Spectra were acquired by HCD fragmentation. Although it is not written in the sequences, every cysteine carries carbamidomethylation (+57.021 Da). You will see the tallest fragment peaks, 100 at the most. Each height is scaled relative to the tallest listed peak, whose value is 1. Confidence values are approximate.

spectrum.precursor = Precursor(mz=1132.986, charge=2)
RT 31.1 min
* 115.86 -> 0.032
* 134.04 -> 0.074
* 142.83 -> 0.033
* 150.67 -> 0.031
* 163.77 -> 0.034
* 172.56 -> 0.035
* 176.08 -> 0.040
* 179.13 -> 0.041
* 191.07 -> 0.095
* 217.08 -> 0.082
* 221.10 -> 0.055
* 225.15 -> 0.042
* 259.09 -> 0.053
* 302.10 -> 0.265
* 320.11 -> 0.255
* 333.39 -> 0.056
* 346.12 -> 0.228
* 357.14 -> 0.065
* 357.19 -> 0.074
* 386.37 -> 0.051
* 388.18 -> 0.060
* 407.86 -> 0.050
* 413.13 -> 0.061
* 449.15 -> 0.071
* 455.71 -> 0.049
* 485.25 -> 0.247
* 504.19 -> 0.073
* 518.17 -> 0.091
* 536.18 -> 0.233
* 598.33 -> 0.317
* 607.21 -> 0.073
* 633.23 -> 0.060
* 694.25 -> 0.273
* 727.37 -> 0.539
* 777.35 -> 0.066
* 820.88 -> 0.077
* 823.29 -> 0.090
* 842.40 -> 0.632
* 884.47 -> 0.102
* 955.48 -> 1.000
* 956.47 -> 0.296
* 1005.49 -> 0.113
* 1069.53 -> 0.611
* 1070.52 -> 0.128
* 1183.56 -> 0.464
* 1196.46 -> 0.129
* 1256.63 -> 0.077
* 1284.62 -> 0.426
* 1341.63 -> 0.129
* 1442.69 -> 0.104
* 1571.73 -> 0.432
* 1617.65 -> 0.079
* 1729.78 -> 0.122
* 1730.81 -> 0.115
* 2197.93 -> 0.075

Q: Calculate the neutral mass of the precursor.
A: The calculation (m/z − 1.00728) × 2 returns 2263.957 Da.

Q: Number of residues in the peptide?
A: 21 residues.

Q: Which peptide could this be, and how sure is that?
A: RAEQIEDINNTGTESASEEGD
Reliability: 0.99

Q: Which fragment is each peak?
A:
* 134.04 = y_1
* 191.07 = y_2
* 217.08 = int ES
* 259.09 = int EE
* 302.10 = y_3-H2O
* 320.11 = y_3
* 346.12 = int SEE
* 357.19 = b_3
* 449.15 = y_4
* 485.25 = b_4
* 518.17 = y_5-H2O
* 536.18 = y_5
* 598.33 = b_5
* 607.21 = y_6
* 694.25 = y_7
* 727.37 = b_6
* 777.35 = b_14-H2O++
* 820.88 = b_15-H2O++
* 823.29 = y_8
* 842.40 = b_7
* 955.48 = b_8
* 1069.53 = b_9
* 1183.56 = b_10
* 1196.46 = y_12
* 1284.62 = b_11
* 1341.63 = b_12
* 1442.69 = b_13
* 1571.73 = b_14
* 1729.78 = b_16

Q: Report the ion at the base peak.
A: m/z 955.48 is identified as b_8, representing the first 8 residues (RAEQIEDI), charge 1+.

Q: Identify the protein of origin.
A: Nexilin (NEXN, Q0ZGT2), residues 146 to 166.

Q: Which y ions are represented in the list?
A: y1, y2, y3, y4, y5, y6, y7, y8 and y12.

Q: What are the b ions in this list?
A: b3, b4, b5, b6, b7, b8, b9, b10, b11, b12, b13, b14 and b16.